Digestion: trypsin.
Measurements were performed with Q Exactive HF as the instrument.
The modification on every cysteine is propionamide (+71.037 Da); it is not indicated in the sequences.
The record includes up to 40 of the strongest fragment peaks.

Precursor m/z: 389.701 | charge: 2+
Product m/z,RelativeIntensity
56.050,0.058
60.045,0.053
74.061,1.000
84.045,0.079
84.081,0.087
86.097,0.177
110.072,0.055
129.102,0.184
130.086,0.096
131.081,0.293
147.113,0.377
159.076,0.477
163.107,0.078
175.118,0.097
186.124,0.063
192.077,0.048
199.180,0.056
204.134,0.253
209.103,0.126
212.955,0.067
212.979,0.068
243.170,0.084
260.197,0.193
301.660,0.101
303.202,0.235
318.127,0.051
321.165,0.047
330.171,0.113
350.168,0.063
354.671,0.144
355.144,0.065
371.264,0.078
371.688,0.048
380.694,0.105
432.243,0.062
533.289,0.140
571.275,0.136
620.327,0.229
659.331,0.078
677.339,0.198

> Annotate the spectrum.
60.05: imm S; 74.06: a1; 84.05: imm E-H2O; 84.08: imm K-NH3; 129.10: y1-H2O; 130.09: y1-NH3; 131.08: a2; 147.11: y1; 159.08: b2; 186.12: y2-H2O; 204.13: y2; 301.66: y6-H2O^2; 303.20: y3; 318.13: internal STE; 330.17: y7-H2O^2; 380.69: precursor-H2O^2; 432.24: y4; 533.29: y5; 620.33: y6; 659.33: y7-H2O; 677.34: y7

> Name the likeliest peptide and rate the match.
{"TGSTEVGK": "99%"}

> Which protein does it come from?
Aldehyde dehydrogenase 1A1 (ALDH1A1, P48644), residues 245 to 252; the same sequence is also encoded elsewhere (other genes: 3).